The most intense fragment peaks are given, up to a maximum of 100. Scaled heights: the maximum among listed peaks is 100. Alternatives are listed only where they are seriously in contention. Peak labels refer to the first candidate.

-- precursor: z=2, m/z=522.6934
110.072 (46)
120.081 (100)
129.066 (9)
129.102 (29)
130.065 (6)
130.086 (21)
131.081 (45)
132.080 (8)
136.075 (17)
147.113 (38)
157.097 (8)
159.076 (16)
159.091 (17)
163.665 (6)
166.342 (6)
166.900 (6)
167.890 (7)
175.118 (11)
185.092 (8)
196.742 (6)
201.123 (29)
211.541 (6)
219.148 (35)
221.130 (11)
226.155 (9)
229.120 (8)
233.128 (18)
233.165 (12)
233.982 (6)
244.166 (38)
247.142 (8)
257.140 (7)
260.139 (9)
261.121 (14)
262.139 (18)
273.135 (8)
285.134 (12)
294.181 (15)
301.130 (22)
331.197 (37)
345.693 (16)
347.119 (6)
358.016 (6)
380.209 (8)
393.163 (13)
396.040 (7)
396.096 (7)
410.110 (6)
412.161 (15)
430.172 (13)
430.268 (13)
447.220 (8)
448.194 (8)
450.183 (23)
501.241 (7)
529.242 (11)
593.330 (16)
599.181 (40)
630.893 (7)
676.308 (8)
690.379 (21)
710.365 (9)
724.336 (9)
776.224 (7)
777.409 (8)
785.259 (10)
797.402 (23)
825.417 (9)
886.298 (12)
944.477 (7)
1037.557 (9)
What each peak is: y1 147.11, y3 393.16, y4 450.18, y5 599.18, y6 785.26, y7 886.30, b2 159.08, y1-H2O 129.10, y1-NH3 130.09, a2 131.08, immonium W 159.09
Best candidate: SATWC(mmts)GPC(mmts)K
Certainty: 0.95
Modifications: methylthio (MMTS) blocking on C5 and methylthio (MMTS) blocking on C8; Chemical formula: C42H65N11O12S4; Monoisotopic mass: 1043.3697 Da; Share of listed intensity explained: 24%; Termini: one end was not made by the enzyme

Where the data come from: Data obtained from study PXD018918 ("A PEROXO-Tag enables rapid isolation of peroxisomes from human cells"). Taxonomy: Homo sapiens. The sample: strain: HEK293T; material: whole-cell lysate; extract: none (whole-cell digest); pool: Control-PEROXO and HA-PEROXO cells combined, high pH fractionated. The digestion used trypsin. Tandem mass spectra were obtained on Q Exactive HF-X.